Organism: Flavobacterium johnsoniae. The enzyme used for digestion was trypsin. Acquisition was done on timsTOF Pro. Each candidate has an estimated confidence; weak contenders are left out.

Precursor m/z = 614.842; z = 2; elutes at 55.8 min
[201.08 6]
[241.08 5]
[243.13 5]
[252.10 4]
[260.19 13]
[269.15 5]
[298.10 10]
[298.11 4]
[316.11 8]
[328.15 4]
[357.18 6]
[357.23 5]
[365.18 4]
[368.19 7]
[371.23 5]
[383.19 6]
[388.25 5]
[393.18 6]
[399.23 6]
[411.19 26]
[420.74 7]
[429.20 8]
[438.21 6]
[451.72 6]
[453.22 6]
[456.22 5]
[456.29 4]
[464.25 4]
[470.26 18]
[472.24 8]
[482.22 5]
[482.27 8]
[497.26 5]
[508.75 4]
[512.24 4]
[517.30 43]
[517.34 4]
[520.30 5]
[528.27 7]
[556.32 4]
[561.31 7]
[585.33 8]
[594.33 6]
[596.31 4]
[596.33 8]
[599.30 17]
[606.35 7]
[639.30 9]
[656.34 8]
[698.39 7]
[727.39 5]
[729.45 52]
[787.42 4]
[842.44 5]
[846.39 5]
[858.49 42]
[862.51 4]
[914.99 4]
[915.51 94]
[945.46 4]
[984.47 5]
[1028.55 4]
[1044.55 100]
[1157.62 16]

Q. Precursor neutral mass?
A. From (m/z − 1.00728) × 2 we get 1227.669 Da.

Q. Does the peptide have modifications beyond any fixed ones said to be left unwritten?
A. Negative.

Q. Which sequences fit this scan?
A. ALEGELVEQIK
Assignment confidence: 0.99

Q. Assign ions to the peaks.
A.
int LE	243.13
y3-NH3	371.23
y3	388.25
int GELV	399.23
y7-H2O 2+	420.74
int LEGE	429.20
b5-H2O	482.22
y4	517.30
y6	729.45
y7	858.49
y8	915.51
y9	1044.55
y10	1157.62

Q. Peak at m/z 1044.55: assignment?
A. m/z 1044.55 corresponds to y9, i.e. the last 9 residues (EGELVEQIK), charge 1+.

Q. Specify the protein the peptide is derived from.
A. Glyceraldehyde-3-phosphate dehydrogenase (SAMN05444388_102659, A0A1M5JR67), residues 405 to 415; it is shared, with other genes numbering 1.

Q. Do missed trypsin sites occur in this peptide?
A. There are none.